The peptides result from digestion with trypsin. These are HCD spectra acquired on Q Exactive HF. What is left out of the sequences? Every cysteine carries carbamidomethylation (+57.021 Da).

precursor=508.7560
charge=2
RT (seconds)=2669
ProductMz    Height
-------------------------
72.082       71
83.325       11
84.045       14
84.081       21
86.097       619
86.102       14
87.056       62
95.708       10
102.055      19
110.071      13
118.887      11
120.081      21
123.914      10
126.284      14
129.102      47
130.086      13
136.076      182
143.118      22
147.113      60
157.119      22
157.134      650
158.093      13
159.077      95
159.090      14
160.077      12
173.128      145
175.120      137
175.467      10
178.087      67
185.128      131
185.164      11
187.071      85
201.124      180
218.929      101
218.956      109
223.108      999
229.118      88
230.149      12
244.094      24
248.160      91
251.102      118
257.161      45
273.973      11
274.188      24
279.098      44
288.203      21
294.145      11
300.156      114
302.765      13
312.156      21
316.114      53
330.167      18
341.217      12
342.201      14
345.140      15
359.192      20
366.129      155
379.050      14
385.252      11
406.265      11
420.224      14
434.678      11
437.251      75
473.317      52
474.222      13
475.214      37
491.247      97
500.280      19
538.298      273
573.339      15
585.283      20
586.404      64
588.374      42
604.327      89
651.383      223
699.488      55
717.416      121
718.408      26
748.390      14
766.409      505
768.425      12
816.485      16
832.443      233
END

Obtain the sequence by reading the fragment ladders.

Since the precursor at m/z 508.7560 has charge 2+, its neutral mass is 1015.497 Da.

y ladder as read from the C-terminus, with water plus a proton (19.018) as the base:
y1 175.120: +156.102 = R
y2 274.188: +99.068 = V
y3 437.251: +163.063 = Y
y4 538.298: +101.047 = T
y5 651.383: +113.085 = L/I
y6 766.409: +115.026 = D
Between the last y ion and the whole peptide (MH+): 250.10 = a gap that may be S + Y (this step gives no order)

Take a proton (1.007) as the start and read the b series from the N-terminus:
b2 251.102: +250.095 = a gap that may be S + Y (this step gives no order)
b3 366.129: +115.027 = D

Together the steps give <gap 250.095>DLTYVR, with each open stretch written as its mass. Each L may be isoleucine.

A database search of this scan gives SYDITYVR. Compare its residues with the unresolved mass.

The gap of 250.095 is SY, calculated 250.095.
The peptide's calculated mass is 1015.497 Da.

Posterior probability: 0.99
Explained peaks:
175.12: y1
274.19: y2
437.25: y3
538.30: y4
651.38: y5
766.41: y6
251.10: b2
366.13: b3
158.09: y1-NH3
257.16: y2-NH3
420.22: y3-NH3
223.11: a2
201.12: int. DI-CO
229.12: int. DI
279.10: int. YD
312.16: int. DIT-H2O
330.17: int. DIT
72.08: immonium V
86.10: immonium L/I
136.08: immonium Y